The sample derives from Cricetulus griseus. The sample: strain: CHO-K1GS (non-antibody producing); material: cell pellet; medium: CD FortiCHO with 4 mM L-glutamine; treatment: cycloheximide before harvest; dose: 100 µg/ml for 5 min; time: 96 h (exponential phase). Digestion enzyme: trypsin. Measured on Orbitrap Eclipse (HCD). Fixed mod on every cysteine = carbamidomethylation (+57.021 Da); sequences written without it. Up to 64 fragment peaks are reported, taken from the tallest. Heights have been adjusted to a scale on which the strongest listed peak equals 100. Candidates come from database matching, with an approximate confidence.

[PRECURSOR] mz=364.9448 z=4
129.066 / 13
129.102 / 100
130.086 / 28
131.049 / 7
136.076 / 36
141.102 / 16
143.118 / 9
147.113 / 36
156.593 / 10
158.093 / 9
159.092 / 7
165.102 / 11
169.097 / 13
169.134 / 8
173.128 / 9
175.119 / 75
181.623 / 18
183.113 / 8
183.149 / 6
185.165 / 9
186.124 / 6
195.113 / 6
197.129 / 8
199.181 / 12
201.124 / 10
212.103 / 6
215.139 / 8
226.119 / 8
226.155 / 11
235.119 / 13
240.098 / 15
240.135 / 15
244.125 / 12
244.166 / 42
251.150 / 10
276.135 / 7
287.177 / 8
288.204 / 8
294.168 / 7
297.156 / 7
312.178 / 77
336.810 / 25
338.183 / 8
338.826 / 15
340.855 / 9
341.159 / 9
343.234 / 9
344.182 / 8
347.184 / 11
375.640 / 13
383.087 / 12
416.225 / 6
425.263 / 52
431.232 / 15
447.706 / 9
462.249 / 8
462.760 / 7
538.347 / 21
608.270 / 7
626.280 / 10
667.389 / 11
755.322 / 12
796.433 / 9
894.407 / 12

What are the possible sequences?
* FQQEKEELIHR: 0.99

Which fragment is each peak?
312.178 -> y2, 175.119 -> y1, 425.263 -> y3, 538.347 -> y4, 667.389 -> y5, 156.593 -> y2^2, 158.093 -> y1-NH3, 796.433 -> y6, 294.168 -> y2-H2O, 276.135 -> b2

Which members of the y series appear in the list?
y1, y2, y3, y4, y5 and y6.

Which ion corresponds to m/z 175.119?
The signal at m/z 175.119 is annotated y1: the last residue (R), charge 1+.

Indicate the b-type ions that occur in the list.
b2.